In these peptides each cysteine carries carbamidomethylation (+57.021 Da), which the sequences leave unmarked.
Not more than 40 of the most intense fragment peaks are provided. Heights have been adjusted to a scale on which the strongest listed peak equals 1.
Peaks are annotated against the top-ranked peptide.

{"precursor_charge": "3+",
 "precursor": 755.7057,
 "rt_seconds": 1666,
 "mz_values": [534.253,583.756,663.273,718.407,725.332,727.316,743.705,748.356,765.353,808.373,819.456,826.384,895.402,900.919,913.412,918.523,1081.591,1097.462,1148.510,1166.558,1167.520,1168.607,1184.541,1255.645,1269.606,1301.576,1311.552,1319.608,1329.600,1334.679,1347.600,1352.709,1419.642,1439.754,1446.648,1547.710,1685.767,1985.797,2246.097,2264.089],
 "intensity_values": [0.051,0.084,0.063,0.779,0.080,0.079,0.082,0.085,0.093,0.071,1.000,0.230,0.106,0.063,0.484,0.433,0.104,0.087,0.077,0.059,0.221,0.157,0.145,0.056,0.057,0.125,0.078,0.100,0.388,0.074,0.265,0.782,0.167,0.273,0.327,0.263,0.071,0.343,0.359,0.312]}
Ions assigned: 718.407 [y6], 819.456 [y7 +T], 918.523 [y8 +V], 1081.591 [y9 +Y], 1168.607 [y10 +S], 1255.645 [y11 +S], 1352.709 [y12 +P], 1439.754 [y13 +S], 727.316 [b7], 826.384 [b8 +V], 913.412 [b9 +S], 1184.541 [b12 +PSS], 1347.600 [b13 +Y], 1446.648 [b14 +V], 1547.710 [b15 +T], 1334.679 [y12-H2O], 808.373 [b8-H2O], 895.402 [b9-H2O], 583.756 [b12-H2O²⁺], 1329.600 [b13-H2O], 765.353 [b15-H2O²⁺], 534.253 [int. PSSYV]
Putative IDs:
* GIGHCTTVSPSSYVTPYTPLK - 0.90
Modifications: only the fixed ones | Molecular formula: C101H157N25O32S | Monoisotopic mass: 2264.1147 Da | Error: -8.6 ppm | Bond coverage: 9 of 20 | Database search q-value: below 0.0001 | Organism: Periconia digitata | Measured neutral mass: 2264.095 Da | Order not fixed by the main ion series: G1-T7, P16-K21

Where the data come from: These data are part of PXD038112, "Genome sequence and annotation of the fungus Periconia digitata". Material from Periconia digitata was analysed. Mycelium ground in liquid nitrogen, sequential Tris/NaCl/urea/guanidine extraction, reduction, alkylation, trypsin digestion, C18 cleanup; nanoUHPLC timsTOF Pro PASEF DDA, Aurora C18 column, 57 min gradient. Sample conditions: strain: Y3 (CNCM I-4278); material: mycelium. Enzyme: trypsin. Instrument | timsTOF Pro.